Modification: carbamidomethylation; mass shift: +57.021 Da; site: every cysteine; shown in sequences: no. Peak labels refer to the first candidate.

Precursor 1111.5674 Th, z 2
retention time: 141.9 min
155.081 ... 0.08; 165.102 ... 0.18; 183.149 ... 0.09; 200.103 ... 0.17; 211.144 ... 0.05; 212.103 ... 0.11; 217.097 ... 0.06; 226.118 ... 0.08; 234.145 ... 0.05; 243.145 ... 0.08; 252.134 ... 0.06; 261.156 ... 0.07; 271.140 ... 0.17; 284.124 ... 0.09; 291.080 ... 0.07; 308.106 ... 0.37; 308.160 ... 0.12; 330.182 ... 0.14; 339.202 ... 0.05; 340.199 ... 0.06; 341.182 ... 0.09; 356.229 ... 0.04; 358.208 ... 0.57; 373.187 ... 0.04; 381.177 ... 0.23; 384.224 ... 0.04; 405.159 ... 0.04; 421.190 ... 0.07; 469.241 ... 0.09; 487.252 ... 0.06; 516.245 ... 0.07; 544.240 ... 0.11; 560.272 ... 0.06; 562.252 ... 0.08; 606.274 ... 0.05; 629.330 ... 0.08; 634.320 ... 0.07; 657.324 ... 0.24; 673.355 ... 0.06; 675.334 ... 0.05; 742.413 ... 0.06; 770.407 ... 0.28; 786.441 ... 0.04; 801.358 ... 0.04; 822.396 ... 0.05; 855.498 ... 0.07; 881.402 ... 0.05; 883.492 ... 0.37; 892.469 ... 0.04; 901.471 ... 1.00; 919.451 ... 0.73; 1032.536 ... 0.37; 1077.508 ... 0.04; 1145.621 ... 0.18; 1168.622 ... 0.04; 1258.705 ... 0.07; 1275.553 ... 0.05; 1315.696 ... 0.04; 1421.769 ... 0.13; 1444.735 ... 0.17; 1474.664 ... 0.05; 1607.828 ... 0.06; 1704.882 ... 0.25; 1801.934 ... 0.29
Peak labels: y(2) at 261.156; y(3) at 358.208; y(4) at 487.252; y(5) at 634.320; y(7) at 822.396; y(8) at 919.451; y(9) at 1032.536; y(10) at 1145.621; y(11) at 1258.705; y(12) at 1421.769; y(14) at 1607.828; y(15) at 1704.882; y(16) at 1801.934; y(16)++ at 901.471; b(2) at 308.106; b(3) at 421.190; b(7) at 801.358; b(9) at 1077.508; y(2)-H2O at 243.145; y(3)-H2O at 340.199; y(3)-NH3 at 341.182; y(4)-H2O at 469.241; y(16)-H2O++ at 892.469; int PG at 155.081; int LP-CO at 183.149; int LP at 211.144; int PN at 212.103; int PPG at 252.134; int PGE at 284.124; int PPGE at 381.177; int PPGEY at 544.240; int PGEYL at 560.272; int PSTFE at 562.252; int PPGEYL at 657.324; int PGEYLI at 673.355
Possible peptides:
1. FCLPPGEYLILPSTFEPNK (prob. 50%)
2. FCLPPGEYLIIPSTFEPNK (prob. 50%)
The sequence fits with Ile and with Leu.

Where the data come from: Taxonomy: Sparus aurata. Sample details: material: skin mucus; treatment: hypoxia. Peptides were produced with trypsin as the protease. Data were collected on Q Exactive.